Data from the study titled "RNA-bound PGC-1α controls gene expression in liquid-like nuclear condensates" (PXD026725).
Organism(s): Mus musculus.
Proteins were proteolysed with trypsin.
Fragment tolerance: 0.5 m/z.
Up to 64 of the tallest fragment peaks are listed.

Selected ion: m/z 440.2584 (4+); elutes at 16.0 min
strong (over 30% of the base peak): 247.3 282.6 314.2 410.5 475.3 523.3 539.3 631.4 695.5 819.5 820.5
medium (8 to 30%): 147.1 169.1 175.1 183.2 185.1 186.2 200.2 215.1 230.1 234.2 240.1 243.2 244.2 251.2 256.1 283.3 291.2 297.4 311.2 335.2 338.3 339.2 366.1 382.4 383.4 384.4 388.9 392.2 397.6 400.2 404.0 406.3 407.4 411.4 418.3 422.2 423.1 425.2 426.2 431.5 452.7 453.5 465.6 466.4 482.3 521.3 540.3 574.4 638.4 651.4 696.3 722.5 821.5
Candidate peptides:
  KAKPLATTQPAKTSTSK [0.99]
Modifications: none
Elemental formula: C76H136N22O25
Calculated monoisotopic mass: 1757.0047 Da
Error: -0.1 ppm
Explained intensity: 33%
Bond coverage: 10 of 16
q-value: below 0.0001
Protein's organism: Mus musculus
Precursor neutral mass: 1757.004 Da
Fragment assignments: y1 147.1, y2 234.2, y3 335.2, y4 422.2, y5 523.3, y6 651.4, y7 722.5, y8 819.5, y8^2 410.5, b2 200.2, b8^2 406.3, b9^3 314.2, b14^3 475.3, b2-NH3 183.2, b5-NH3 521.3, y8 isotope 820.5